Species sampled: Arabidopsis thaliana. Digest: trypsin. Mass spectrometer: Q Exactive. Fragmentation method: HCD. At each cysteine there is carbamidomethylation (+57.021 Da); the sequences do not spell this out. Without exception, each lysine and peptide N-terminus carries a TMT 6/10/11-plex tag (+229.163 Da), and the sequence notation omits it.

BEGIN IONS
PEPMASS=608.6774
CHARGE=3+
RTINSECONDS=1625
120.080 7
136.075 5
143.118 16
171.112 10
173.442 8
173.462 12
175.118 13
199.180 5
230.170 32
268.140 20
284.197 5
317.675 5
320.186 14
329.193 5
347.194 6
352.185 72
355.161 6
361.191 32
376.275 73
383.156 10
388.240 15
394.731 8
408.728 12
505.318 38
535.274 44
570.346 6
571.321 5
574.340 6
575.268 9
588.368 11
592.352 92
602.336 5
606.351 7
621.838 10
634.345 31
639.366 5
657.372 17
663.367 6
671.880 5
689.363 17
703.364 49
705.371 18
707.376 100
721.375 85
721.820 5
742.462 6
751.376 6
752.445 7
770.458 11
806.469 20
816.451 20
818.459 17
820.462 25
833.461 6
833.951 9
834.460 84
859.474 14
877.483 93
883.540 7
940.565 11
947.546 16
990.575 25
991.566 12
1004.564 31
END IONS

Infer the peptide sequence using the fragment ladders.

The neutral mass is 1823.010 Da for the 3+ precursor at m/z 608.6774.

y series, read from the C-terminus, beginning at water plus a proton (19.018):
y1 376.275: +357.257 = K(+229.16)
y2 505.318: +129.043 = E
y3 592.352: +87.034 = S
y4 707.376: +115.024 = D
y5 820.462: +113.086 = L/I
y6 877.483: +57.021 = G
y7 990.575: +113.092 = L/I
Final y -> MH+: 833.44 = an unresolved gap

b ladder (N-terminus first), start = proton (1.007):
b2 388.240: +387.233 = a gap, perhaps A + S, or G + T, after taking off the terminal +229.16
b3 535.274: +147.034 = M(+15.99)
b4 634.345: +99.071 = V
b5 721.375: +87.030 = S
b6 834.460: +113.085 = L/I
b7 947.546: +113.086 = L/I
b8 1004.564: +57.018 = G

These steps get as far as {387.233}M(+15.99)VSLLGLDSEK, leaving the gaps open. L = Leu or Ile.

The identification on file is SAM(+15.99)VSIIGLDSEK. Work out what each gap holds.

387.233 Da is (+229.16)-SA, whose residues add up to 387.232.
The whole peptide comes to 1823.012 Da, against 1823.010 measured.

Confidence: 0.99
Peak labels:
707.376: y4
877.483: y6
592.352: y3
721.375: b5
834.460: b6
376.275: y1
703.364: b5-H2O
535.274: b3
505.318: y2
230.170: tag ion
634.345: b4
1004.564: b8
820.462: y5
990.575: y7
806.469: a6
816.451: b6-H2O
657.372: b5-CH4SO
689.363: y4-H2O
143.118: internal IG-CO
947.546: b7
388.240: b2
859.474: y6-H2O
940.565: b8-CH4SO
770.458: b6-CH4SO
171.112: internal IG
606.351: a4
883.540: b7-CH4SO
570.346: b4-CH4SO
574.340: y3-H2O
284.197: internal IIG